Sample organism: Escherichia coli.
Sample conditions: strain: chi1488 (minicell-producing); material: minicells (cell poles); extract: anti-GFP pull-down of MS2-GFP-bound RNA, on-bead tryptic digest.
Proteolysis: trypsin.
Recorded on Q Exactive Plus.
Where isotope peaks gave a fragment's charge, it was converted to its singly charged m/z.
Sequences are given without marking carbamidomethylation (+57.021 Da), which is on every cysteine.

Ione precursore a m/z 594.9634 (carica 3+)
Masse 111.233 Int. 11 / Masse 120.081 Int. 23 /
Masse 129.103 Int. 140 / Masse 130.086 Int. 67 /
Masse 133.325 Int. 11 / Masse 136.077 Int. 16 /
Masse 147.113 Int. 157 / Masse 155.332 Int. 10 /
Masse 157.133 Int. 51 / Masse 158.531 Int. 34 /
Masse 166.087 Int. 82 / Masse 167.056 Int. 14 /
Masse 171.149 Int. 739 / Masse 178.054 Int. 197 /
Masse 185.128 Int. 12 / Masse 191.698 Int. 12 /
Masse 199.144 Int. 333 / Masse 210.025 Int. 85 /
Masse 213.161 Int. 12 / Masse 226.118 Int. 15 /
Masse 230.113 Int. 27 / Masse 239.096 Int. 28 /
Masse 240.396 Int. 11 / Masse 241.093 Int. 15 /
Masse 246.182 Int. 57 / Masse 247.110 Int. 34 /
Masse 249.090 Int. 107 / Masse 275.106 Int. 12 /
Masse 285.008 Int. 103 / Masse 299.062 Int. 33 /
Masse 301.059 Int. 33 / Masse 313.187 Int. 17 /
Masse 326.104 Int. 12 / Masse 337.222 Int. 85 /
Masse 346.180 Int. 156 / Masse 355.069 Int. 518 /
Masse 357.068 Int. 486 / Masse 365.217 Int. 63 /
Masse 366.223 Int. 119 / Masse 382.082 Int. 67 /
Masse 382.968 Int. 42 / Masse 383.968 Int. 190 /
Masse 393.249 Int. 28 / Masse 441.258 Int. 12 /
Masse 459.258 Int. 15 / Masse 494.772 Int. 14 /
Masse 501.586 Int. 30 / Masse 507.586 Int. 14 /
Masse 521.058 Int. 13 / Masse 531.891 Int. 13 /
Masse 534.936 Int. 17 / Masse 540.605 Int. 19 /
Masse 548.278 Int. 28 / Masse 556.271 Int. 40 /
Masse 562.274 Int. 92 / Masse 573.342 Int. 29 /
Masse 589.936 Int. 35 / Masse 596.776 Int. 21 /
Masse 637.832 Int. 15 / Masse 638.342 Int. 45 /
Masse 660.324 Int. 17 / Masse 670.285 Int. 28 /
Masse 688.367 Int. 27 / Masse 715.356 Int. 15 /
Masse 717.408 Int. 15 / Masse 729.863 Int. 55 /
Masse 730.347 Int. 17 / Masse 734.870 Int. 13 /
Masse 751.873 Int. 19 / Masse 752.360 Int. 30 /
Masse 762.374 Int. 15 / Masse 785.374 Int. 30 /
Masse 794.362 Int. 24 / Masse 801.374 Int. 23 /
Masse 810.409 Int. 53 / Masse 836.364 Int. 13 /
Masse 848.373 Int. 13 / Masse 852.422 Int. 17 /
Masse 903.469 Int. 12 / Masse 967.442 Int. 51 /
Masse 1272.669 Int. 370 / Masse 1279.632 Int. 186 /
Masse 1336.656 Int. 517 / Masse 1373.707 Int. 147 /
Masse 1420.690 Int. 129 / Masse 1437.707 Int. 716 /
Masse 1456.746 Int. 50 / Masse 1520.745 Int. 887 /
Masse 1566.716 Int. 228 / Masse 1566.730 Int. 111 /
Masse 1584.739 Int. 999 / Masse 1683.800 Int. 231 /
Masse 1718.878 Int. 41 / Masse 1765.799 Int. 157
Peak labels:
y1 +K	147.113
y2 +V	246.182
y3 +F	393.249
y7	852.422
y8 +D	967.442
y9++ +K	548.278
y11 +PS	1279.632
y12 +G	1336.656
y13 +T	1437.707
y14 +M[Oxidation]	1584.739
y15 +V	1683.800
b2 +VV	199.144
b3 +M[Oxidation]	346.180
y1-H2O	129.103
y1-NH3	130.086
y5-CH4SO	573.342
y12-NH3++	660.324
y13-CH4SO	1373.707
y13-NH3	1420.690
y14-CH4SO	1520.745
y14-H2O	1566.730
a2	171.149
internal-VM[Oxidation]	247.110
internal-M[Oxidation]T	249.090
internal-PSK	313.187
immonium F	120.081
Match: VVM[Oxidation]TGPSKDNTPM[Oxidation]FVK
Conf.: 99%
PTMs: oxidation on M3 and oxidation on M13
Cleavages seen: 11 of 15
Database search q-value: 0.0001
Source protein: Glyceraldehyde-3-phosphate dehydrogenase A (gapA, P0A9B4)
Taxon: Escherichia coli
Residues the ladder does not order: P6-S7, N10-M13